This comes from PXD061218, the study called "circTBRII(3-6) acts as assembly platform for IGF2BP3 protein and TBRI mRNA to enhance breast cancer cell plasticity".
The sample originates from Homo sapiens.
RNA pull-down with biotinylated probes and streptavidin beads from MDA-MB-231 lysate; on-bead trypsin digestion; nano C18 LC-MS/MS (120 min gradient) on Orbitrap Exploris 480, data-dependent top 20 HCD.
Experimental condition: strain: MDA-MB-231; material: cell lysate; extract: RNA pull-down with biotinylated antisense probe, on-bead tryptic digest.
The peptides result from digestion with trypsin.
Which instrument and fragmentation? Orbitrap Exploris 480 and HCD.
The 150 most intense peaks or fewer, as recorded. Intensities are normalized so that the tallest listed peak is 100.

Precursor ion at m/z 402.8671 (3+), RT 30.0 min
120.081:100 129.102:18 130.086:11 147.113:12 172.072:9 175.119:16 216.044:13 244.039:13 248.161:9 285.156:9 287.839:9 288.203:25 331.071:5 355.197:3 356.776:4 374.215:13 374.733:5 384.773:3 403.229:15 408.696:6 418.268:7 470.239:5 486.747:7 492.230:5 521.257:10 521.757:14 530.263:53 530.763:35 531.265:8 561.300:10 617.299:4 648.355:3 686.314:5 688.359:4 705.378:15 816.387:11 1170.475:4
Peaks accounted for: 175.119: y1, 374.215: y3, 816.387: y7, 408.696: y7^2, 486.747: y8^2, 530.263: y9^2, 617.299: b5, 521.257: y9-18^2, 470.239: int(SRPE), 120.081: imm. F, 530.763: y9^2 M+1, 531.265: y9^2 M+2
Peptide matches:
1. FSRPESEQAR: confident
Mods: none; Molecular formula: C50H79N17O18; Theoretical neutral mass: 1205.5789 Da; Matched intensity: 54%; Bond coverage: 6 of 9; Protein match: DNA-directed RNA polymerase III subunit RPC5 (POLR3E, Q9NVU0); Protein positions: 177-186; Taxon: Homo sapiens; Observed mass: 1205.579 Da; Residues whose order the peaks leave open: P4-E5, S6-E7, Q8-A9